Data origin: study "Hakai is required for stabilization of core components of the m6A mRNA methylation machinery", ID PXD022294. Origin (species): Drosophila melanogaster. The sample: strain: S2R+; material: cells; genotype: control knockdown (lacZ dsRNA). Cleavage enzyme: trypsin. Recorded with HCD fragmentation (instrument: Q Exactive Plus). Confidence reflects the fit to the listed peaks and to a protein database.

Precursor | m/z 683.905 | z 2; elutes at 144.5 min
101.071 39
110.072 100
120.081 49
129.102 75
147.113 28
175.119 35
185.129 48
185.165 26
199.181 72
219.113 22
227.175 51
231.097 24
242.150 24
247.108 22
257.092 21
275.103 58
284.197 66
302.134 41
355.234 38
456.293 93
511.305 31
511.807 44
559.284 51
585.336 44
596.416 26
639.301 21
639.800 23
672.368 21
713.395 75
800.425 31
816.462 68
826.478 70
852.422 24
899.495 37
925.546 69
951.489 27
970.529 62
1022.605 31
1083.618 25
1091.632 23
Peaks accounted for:
ion	m/z
imm Q	101.071
y1-H2O	129.102
y1	147.113
b2	185.129
b3	284.197
y6	559.284
y7	672.368
y8	800.425
y9	899.495
y10	970.529
y11	1083.618
Top hit: LAVIAVQLPSGGNK
Est. probability: 0.99
PTMs: none; Calculated monoisotopic mass: 1365.7980 Da; Explained intensity: 28%; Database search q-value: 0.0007; Stretches of unproven order: L1-A2, P9-N13
Probably mixed in: IIQKLPEQAVVLQEPIAR (3+, m/z 682.41): y1 175.119, b2 227.175, b3 355.234, y4 456.293, y5 585.336, b5 596.416, y6 713.395, y7 826.478, y8 925.546